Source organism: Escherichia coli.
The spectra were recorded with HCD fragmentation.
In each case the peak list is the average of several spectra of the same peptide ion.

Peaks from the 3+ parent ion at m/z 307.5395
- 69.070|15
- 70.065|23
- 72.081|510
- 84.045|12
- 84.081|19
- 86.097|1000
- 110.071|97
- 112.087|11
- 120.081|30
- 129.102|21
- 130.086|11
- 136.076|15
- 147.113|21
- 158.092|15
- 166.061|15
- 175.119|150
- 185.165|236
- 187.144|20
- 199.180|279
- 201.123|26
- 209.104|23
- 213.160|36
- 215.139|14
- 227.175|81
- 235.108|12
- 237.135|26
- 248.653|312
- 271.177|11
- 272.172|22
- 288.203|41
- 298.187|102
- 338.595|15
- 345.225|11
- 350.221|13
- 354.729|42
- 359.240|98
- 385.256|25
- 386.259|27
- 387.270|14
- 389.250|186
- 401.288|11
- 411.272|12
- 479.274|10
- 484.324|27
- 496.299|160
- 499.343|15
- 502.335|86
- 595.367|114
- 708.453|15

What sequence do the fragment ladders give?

At charge 3+, a precursor m/z of 307.5395 gives a neutral mass of 919.597 Da.

In the y series, reading runs from the C-terminus and begins at water plus a proton (19.018):
y1 175.119: +156.101 = R
y2 288.203: +113.084 = L/I
y3 359.240: +71.037 = A
y4 496.299: +137.059 = H
y5 595.367: +99.068 = V
y6 708.453: +113.086 = L/I
Last y ion to MH+: 212.15 = possibly L/I + V

From these steps alone: (212.15 Da)LVHALR. Mass does not tell L from I, so L stands for either.

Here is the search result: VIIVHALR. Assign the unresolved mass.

VI accounts for the 212.15 gap (calc. 212.152).
Total: 919.597 Da calculated, 919.597 Da from the precursor.

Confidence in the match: very high, 99%
Fragment assignments: 72.081: imm V, 86.097: imm L/I, 110.071: imm H, 112.087: imm R-NH3, 158.092: y1-NH3, 175.119: y1, 185.165: a2, 199.180: II-CO internal, 209.104: HA internal, 213.160: b2, 227.175: II internal, 237.135: VH internal, 248.653: y4²⁺, 271.177: y2-NH3, 288.203: y2, 298.187: y5²⁺, 350.221: IVH internal, 354.729: y6²⁺, 359.240: y3, 411.272: y7²⁺, 479.274: y4-NH3, 496.299: y4, 595.367: y5, 708.453: y6